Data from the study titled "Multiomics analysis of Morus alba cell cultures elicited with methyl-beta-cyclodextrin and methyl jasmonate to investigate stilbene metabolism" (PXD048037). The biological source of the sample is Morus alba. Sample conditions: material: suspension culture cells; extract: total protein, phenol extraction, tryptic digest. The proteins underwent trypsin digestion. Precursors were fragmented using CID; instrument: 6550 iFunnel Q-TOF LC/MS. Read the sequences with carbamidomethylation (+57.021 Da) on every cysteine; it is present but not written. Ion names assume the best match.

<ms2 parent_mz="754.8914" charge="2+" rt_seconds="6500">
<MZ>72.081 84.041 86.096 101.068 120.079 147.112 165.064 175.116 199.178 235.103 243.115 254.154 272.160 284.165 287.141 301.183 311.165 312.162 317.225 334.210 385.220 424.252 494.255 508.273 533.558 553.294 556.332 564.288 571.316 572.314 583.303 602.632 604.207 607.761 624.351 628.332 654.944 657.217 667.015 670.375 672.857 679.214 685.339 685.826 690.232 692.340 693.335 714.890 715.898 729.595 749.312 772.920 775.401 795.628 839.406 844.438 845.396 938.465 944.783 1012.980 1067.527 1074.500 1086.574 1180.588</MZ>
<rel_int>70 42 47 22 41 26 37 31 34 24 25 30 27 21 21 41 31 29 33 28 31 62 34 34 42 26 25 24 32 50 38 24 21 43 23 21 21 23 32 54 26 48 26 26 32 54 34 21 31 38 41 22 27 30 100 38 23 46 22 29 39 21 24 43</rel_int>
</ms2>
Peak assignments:
175.116  y1
692.340  y6
839.406  y7
938.465  y8
1067.527  y9
1180.588  y10
571.316  b6
670.375  b7
311.165  b4-H2O
424.252  b5-H2O
553.294  b6-H2O
272.160  internal GTL
72.081  V immonium
86.096  L/I immonium
120.079  F immonium
Possible identities:
  GGTLLEVFAELM(+15.99)GR [90%]
Calculated monoisotopic mass: 1507.7705 Da | Precursor error: -1.5 ppm | Explained intensity: 33% | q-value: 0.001